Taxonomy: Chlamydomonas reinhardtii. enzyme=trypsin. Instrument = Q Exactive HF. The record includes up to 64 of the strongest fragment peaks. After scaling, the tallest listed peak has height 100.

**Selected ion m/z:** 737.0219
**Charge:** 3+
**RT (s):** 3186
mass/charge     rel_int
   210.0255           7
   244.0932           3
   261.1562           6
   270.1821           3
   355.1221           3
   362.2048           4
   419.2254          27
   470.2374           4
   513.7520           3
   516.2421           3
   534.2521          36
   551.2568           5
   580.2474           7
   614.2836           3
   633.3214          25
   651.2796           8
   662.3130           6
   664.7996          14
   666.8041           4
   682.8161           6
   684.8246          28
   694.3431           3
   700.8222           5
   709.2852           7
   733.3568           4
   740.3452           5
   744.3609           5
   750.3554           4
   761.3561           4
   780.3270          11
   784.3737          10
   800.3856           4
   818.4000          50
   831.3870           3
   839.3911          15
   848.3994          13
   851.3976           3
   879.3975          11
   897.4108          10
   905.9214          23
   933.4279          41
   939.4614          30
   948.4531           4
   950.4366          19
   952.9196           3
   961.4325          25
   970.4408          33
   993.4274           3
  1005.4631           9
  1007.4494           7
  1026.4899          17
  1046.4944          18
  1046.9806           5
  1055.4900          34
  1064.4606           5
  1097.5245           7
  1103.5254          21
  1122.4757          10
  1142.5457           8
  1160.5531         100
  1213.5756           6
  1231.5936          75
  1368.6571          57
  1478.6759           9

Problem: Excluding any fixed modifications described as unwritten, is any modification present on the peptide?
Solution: None to report.

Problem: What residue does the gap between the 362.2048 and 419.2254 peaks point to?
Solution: Delta = 57.0206; match: glycine (G) (residue mass 57.0215).

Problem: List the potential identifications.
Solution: VGLEDQAQHAGGLDGQVDGTGGK, near certain, 99%

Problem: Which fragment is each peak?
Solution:
int. DQ 244.0932
y3 261.1562
b3 270.1821
y4 362.2048
y5 419.2254
y6-H2O 516.2421
y6 534.2521
y7 633.3214
y15++ 684.8246
y16-NH3++ 740.3452
y8-NH3 744.3609
y17++ 784.3737
y9-H2O 800.3856
y9 818.4000
y18-H2O++ 839.3911
y18++ 848.3994
y19-NH3++ 897.4108
y19++ 905.9214
y10 933.4279
b9-NH3 961.4325
y20++ 970.4408
y22-NH3++ 1046.9806
y22++ 1055.4900
y12 1103.5254
y13-H2O 1142.5457
y13 1160.5531
y14-H2O 1213.5756
y14 1231.5936
y15 1368.6571

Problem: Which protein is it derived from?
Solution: ABC transporter, multidrug resistance associated protein (CHLRE_02g097800v5, A0A2K3E226), residues 1176 to 1198 (other genes whose proteins hold it: 1).